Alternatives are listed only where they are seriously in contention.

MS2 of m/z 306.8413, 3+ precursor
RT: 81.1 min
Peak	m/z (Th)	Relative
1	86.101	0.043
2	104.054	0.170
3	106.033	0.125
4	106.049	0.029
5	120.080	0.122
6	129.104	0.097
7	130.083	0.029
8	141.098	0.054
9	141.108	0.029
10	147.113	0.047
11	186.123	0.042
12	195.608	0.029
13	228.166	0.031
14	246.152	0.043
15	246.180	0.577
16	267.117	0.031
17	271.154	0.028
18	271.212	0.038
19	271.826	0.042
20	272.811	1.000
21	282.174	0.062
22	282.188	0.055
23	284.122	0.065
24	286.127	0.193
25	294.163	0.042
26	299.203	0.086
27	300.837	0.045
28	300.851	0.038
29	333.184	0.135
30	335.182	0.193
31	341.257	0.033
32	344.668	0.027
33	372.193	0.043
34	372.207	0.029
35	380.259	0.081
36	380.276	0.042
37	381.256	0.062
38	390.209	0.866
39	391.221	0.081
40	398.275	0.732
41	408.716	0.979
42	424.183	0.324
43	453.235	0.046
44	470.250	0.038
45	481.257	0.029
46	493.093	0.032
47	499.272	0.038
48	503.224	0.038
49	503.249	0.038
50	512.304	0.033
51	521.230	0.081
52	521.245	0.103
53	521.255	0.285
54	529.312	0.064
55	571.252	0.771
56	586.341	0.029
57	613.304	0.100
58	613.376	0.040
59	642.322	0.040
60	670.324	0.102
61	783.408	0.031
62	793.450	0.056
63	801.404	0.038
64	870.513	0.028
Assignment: K[Carbamidomethyl]IVMGSAR - 60% or [Carbamidomethyl]-KIVMGSAR - 25%
Positional isomers that this scan does not fully resolve.
Fragment annotation for the leading candidate: 246.152 = y_2, 333.184 = y_3, 390.209 = y_4, 195.608 = y_4++, 521.255 = y_5, 299.203 = b_2, 398.275 = b_3, 529.312 = b_4, 586.341 = b_5, 372.193 = y_4-H2O, 503.249 = y_5-H2O, 380.259 = b_3-H2O, 381.256 = b_3-NH3, 271.212 = a_2, 300.837 = prec-H2O+++, 104.054 = Imm-M

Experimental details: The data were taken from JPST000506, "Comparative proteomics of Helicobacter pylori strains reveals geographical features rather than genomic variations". Conditions of this sample: organism: Helicobacter pylori. Digestion of the proteins employed trypsin.